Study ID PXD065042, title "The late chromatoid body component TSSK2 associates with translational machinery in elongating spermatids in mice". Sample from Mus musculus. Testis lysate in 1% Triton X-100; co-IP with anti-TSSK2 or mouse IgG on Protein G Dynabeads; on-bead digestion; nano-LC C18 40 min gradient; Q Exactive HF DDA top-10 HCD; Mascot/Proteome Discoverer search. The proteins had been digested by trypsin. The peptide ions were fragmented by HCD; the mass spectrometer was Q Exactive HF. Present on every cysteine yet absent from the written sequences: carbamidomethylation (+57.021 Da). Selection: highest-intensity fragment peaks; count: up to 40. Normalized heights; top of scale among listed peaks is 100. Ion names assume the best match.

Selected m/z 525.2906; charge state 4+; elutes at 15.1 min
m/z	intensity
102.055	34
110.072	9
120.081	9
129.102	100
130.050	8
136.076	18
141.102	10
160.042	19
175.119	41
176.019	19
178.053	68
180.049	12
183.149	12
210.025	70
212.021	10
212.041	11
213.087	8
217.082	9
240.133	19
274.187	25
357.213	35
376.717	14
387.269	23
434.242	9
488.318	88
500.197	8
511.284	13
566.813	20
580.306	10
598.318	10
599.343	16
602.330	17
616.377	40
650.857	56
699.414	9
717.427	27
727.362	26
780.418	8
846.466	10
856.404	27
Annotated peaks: {"175.119": "y1", "566.813": "y10(2+)", "602.330": "y11(2+)", "650.857": "y12(2+)", "434.242": "y12(3+)", "598.318": "b12(2+)", "240.133": "b2-18", "780.418": "b7-18", "102.055": "a1", "120.081": "Imm-F"}
Putative peptide: EKSDKPIPAGTARPNTFLR
Confidence: very likely, 90%
Chemical formula: C92H152N28O28
Explained intensity: 23%
Bond coverage: 5 of 18
Protein match: Eukaryotic translation initiation factor 4 gamma 3 (Eif4g3, Q80XI3)
Residues whose order the peaks leave open: E1-I7, G10-A12, R13-L18